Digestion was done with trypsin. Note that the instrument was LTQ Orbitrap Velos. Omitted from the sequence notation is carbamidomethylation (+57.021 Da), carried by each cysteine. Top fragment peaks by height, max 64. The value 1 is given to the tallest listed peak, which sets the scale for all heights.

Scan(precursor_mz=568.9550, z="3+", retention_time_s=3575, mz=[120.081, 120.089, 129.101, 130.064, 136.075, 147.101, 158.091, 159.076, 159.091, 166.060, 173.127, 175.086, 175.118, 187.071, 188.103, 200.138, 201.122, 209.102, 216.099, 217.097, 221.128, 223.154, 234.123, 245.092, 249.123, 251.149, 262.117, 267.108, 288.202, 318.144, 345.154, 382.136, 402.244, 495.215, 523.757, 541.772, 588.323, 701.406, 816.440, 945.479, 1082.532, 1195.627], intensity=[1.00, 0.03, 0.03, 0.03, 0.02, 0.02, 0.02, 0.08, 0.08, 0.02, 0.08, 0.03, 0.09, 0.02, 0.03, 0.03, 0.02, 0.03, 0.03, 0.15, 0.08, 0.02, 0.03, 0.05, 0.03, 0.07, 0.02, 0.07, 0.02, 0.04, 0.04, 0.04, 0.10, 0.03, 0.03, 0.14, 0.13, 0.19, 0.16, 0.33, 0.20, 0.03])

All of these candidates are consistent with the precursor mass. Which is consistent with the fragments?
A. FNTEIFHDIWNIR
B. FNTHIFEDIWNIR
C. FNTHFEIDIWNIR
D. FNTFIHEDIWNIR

Final answer: D, FNTFIHEDIWNIR. Compare the matched b and y ions: 7 for A, 8 for B, 7 for C and 11 for D.

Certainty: firm
Peak annotations:
120.081	Imm-F
158.091	y1-NH3
159.091	Imm-W
175.118	y1
188.103	int NT-CO
216.099	int NT
221.128	int TF-CO
223.154	int IH-CO
234.123	a2
245.092	b2-NH3
249.123	int TF
251.149	int IH
262.117	b2
267.108	int HE
288.202	y2
345.154	b3-H2O
382.136	int HED
402.244	y3
495.215	int IHED
541.772	y8 2+
588.323	y4
701.406	y5
816.440	y6
945.479	y7
1082.532	y8
1195.627	y9